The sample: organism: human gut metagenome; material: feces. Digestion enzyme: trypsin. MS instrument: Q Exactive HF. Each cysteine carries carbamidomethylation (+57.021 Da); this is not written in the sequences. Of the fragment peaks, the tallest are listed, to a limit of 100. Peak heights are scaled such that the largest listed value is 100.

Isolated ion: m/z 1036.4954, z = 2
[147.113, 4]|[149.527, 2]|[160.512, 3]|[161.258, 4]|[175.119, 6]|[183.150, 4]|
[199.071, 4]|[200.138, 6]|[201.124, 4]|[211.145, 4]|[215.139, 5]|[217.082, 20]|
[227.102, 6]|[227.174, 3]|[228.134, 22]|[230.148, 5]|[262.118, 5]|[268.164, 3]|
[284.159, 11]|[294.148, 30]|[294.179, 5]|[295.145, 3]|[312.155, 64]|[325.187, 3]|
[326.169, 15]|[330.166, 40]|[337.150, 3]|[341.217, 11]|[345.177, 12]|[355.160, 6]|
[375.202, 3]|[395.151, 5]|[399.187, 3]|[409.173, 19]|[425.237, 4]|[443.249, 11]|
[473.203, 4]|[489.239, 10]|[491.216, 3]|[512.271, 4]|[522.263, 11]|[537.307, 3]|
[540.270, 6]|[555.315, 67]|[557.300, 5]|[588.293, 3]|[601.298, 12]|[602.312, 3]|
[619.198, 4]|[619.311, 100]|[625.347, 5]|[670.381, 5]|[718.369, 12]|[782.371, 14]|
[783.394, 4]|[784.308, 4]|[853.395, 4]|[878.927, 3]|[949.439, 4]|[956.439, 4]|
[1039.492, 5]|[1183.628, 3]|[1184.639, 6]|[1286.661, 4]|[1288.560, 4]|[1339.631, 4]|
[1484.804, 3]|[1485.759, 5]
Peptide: DTILNINFQCAYPLDM(ox)K (very high)
Mods: oxidation on M16
Chemical formula: C91H142N22O29S2
Calculated monoisotopic mass: 2070.9754 Da
Mass error: +0.4 ppm
Bond coverage: 13 of 16
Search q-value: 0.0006
Identified fragments:
147.113  y1
183.150  internal-PL-CO
199.071  b2-H2O
200.138  internal-LN-CO
211.145  internal-PL
215.139  internal-TI
217.082  b2
227.174  internal-IL
228.134  internal-LN
230.148  y2-CH4SO
262.118  internal-NF
294.148  y2
312.155  b3-H2O
326.169  internal-PLD
330.166  b3
341.217  internal-ILN
345.177  y3-CH4SO
375.202  internal-INF
409.173  y3
425.237  b4-H2O
443.249  b4
473.203  internal-PLDM(ox)
489.239  internal-NINF
522.263  y4
540.270  b5-NH3
555.315  y5-CH4SO
557.300  b5
601.298  y5-H2O
602.312  y5-H2O M+1
619.311  y5
670.381  b6
718.369  y6-CH4SO
782.371  y6
853.395  y7
949.439  y8-CH4SO
1288.560  y10